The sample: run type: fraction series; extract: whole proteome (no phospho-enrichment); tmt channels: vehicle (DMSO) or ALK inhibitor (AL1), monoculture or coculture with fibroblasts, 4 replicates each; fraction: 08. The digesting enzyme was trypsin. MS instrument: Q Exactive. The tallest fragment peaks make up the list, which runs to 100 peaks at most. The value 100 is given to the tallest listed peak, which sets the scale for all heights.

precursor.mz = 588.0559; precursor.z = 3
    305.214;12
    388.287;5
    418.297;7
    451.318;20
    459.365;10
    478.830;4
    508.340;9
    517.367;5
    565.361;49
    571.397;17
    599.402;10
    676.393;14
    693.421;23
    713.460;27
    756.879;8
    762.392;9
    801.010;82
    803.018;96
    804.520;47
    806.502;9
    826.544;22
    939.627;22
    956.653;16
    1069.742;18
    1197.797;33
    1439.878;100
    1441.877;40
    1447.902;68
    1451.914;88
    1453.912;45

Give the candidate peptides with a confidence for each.
#1 [TMTpro]-IVRGIIIQGGK[TMTpro] (0.99)

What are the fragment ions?
whole tag (305.21); b1 (418.30); y1 (451.32); b6(2+) (478.83); y2 (508.34); b2 (517.37); y3 (565.36); b8(2+) (599.40); y4-NH3 (676.39); y4 (693.42); b4-NH3 (713.46); y5 (806.50); b5-NH3 (826.54); b6-NH3 (939.63); b6 (956.65); b7 (1069.74); b8 (1197.80)

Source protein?
Neuropilin-1 (NRP1, O14786), residues 494 to 504.

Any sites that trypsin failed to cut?
1 skipped, after R3.